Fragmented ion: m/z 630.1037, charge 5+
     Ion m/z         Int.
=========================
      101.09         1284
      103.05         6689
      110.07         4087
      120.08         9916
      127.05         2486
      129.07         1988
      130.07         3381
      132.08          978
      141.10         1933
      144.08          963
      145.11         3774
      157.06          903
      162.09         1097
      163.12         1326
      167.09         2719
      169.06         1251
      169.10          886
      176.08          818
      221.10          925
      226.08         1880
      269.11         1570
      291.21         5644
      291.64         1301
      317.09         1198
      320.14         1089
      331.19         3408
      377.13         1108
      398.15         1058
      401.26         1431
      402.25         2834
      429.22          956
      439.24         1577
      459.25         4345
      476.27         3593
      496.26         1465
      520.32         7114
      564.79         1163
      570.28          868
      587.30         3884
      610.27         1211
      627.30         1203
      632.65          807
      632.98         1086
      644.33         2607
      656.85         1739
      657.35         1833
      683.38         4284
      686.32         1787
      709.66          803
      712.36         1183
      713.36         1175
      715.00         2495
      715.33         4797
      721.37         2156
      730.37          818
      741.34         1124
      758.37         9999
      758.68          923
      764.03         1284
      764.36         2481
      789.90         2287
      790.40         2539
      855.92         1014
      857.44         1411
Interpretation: (+144.10)-WQQGNVFSC(+57.02)SVMHEALHNH(+57.02)YTQK(+144.10) (0.85)
Modifications: an iTRAQ 4-plex tag on the N-terminus, carbamidomethylation on C9, carbamidomethylation on H19 and an iTRAQ 4-plex tag on K23
Elemental formula: C132[13C]6H204N40[15N]2O39S2
Calculated mass: 3145.4854 Da
Precursor error: -1.1 ppm
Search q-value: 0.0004
Ions assigned: 758.37 is b5+, 120.08 is F immonium, 520.32 is y3+, 291.21 is y1+, 715.33 is y16+++ M+1, 459.25 is b2+, 683.38 is y4+, 110.07 is H immonium, 587.30 is b3+, 145.11 is tag ion, 331.19 is b1+, 402.25 is y2-NH3+, 644.33 is b4+, 790.40 is y11++ M+1, 715.00 is y16+++, 764.36 is y17+++ M+1, 789.90 is y11++, 721.37 is y10++, 657.35 is y9++ M+1, 656.85 is y9++, 439.24 is y5++, 269.11 is int(MH), 496.26 is y6++, 401.26 is y2-H2O+, 857.44 is b6+, 764.03 is y17+++, 627.30 is b4-NH3+, 712.36 is y10-H2O++, 564.79 is y7++, 741.34 is b5-NH3+, 632.98 is y14+++ M+1, 398.15 is int(MHE), 570.28 is b3-NH3+, 730.37 is a5+, 632.65 is y14+++

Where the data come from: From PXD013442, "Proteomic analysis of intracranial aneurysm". The sample was sourced from Homo sapiens. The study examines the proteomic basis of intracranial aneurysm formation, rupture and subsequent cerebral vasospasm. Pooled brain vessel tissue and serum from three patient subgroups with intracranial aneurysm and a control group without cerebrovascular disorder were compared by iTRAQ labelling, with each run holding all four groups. Digestion protease: trypsin. Fragmentation by HCD; spectra measured on LTQ Orbitrap.